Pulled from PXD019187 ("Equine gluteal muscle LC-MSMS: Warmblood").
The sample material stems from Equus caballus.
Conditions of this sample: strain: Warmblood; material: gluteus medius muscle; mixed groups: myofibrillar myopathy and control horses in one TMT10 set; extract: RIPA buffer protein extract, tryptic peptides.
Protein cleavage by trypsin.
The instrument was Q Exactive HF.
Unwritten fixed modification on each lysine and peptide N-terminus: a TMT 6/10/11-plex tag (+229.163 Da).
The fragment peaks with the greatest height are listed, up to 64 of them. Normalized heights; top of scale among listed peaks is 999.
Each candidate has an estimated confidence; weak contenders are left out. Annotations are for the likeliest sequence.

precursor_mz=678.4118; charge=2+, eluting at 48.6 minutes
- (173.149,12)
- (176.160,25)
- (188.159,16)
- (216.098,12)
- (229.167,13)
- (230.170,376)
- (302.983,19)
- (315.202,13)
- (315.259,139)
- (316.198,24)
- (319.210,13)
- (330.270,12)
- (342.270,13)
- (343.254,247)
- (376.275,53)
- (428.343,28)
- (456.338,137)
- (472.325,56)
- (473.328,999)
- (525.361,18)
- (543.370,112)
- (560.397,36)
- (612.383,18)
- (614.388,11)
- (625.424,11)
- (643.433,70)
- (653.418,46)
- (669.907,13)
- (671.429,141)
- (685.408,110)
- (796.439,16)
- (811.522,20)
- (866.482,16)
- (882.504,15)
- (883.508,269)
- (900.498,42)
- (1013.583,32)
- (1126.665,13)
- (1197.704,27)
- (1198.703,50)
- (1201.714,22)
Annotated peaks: 376.275 y1 +K, 473.328 y2 +P, 685.408 y4 +PD, 900.498 y6 +SQ, 1013.583 y7 +I, 343.254 b1 +I, 456.338 b2 +I, 543.370 b3 +S, 671.429 b4 +Q, 883.508 b6 +PD, 796.439 y5-NH3, 525.361 b3-H2O, 653.418 b4-H2O, 866.482 b6-NH3, 315.259 a1, 428.343 a2, 643.433 a4, 669.907 precursor-NH3^2, 216.098 int. SQ, 230.170 tag ion
Proposed sequence: IISQPDPK
Confidence: 99%
Modifications: only the fixed ones
Elemental formula: C56[13C]8H108N12[15N]2O17
Monoisotopic mass: 1354.8226 Da
Mass error: -10.0 ppm
Intensity explained: 87%
Cleavages seen: 6 of 7
Observed mass: 1354.809 Da